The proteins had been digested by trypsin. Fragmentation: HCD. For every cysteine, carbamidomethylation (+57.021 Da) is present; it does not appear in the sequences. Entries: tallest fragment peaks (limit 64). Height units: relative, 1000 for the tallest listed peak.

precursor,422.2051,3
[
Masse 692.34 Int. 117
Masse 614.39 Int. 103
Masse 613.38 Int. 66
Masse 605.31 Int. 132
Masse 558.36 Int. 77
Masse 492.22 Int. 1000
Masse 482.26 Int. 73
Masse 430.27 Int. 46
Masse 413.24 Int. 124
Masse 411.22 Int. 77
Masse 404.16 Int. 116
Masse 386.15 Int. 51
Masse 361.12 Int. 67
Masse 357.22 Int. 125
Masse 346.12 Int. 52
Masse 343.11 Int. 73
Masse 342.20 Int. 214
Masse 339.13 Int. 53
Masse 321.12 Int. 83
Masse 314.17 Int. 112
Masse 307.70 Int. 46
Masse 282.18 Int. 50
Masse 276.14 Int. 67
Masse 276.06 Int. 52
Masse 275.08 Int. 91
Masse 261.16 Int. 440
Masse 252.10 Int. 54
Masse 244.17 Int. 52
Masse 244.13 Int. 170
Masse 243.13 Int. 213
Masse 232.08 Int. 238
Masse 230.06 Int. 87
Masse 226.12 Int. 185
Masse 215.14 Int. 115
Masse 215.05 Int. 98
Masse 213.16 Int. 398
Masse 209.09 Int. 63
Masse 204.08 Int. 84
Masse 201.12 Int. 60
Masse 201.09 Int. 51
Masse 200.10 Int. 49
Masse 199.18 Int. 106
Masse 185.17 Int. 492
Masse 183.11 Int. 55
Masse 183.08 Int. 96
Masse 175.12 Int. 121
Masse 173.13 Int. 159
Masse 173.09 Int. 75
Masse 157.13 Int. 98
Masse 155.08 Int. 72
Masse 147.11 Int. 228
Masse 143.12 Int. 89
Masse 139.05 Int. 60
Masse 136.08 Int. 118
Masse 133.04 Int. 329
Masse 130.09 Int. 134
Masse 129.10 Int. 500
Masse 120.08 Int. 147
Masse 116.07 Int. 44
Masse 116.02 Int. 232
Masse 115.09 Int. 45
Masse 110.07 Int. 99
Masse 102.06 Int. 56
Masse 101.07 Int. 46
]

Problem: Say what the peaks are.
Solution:
m/z 147.11: y1+
m/z 261.16: y2+
m/z 492.22: y4+
m/z 605.31: y5+
m/z 692.34: y6+
m/z 213.16: b2+
m/z 342.20: b3+
m/z 413.24: b4+
m/z 129.10: y1-H2O+
m/z 130.09: y1-NH3+
m/z 244.13: y2-NH3+
m/z 404.16: y3-NH3+
m/z 185.17: a2+
m/z 173.09: internal EA-CO
m/z 173.13: internal SI-CO
m/z 183.08: internal EA-H2O
m/z 183.11: internal SI-H2O
m/z 201.09: internal EA
m/z 201.12: internal SI
m/z 204.08: internal AC-CO
m/z 215.14: internal LE-CO
m/z 232.08: internal AC
m/z 243.13: internal LE
m/z 275.08: internal CN
m/z 314.17: internal LEA
m/z 343.11: internal EAC-H2O
m/z 346.12: internal ACN
m/z 361.12: internal EAC
m/z 102.06: E immonium
m/z 133.04: C(cam) immonium

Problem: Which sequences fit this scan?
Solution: VLEACSIACNK - firm

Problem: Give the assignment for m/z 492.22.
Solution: You are looking at y4+ at m/z 492.22, which corresponds to the last 4 residues (ACNK), charge 1+.

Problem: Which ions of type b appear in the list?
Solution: b2, b3 and b4.

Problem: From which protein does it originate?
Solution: Serine hydroxymethyltransferase, cytosolic (SHMT1, P34896), residues 376 to 386.

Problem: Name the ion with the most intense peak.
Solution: m/z 492.22 represents y4+, namely the last 4 residues (ACNK), charge 1+.